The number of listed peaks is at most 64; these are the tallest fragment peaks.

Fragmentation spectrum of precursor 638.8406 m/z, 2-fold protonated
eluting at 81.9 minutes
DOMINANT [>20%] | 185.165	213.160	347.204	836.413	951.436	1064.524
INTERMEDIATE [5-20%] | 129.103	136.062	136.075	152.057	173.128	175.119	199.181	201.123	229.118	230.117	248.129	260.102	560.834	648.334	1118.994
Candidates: {"VILDSTSVDTAR": "99%"}
Modifications: none
Mass error: -0.3 ppm
Intensity explained: 77%
Bond coverage: 6 of 11
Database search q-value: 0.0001
Protein match: Exo-beta-1,3-glucanase, putative (AFUA_3G07520, Q4WWY2)
Cleavage: one end was not made by the enzyme
Residues whose order the peaks leave open: V1-I2, S5-T6, S7-D9, T10-A11
Fragment assignments: y1 = 175.119; a2 = 185.165; int LD-28 = 201.123; b2 = 213.160; int LD = 229.118; y3 = 347.204; y6 = 648.334; y8 = 836.413; y9 = 951.436; y10 = 1064.524

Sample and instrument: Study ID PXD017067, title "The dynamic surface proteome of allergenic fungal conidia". Experimental condition: strain: CEA10; material: resting conidia. Proteolysis: trypsin. Spectrometer: Q Exactive.